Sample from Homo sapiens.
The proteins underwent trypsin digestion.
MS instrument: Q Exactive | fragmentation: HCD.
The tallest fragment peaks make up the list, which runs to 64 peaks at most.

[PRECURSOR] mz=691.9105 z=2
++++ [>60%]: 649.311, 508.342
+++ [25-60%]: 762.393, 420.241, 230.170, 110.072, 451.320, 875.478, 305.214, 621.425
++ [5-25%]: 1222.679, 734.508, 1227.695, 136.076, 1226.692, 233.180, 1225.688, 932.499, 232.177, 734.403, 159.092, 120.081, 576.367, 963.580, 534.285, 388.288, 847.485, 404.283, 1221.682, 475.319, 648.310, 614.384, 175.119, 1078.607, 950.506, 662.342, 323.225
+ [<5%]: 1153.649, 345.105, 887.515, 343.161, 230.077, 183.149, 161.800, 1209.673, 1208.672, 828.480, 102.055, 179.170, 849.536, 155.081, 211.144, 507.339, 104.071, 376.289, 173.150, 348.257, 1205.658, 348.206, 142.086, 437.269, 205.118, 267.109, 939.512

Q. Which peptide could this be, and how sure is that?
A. [TMTpro]-DNN[Deamidated]LLGK[TMTpro] [near certain]

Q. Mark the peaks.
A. 230.08: internal-NN[Deamidated], 305.21: tag ion, 343.16: internal-NN[Deamidated]L, 420.24: b1, 451.32: y1, 508.34: y2, 534.29: b2, 621.43: y3, 649.31: b3, 734.40: a4, 734.51: y4, 762.39: b4, 847.49: a5, 849.54: y5, 875.48: b5, 932.50: b6, 963.58: y6

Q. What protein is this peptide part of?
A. Heat shock-related 70 kDa protein 2 (HSPA2, P54652), residues 455 to 461; it is shared, with other genes numbering 1.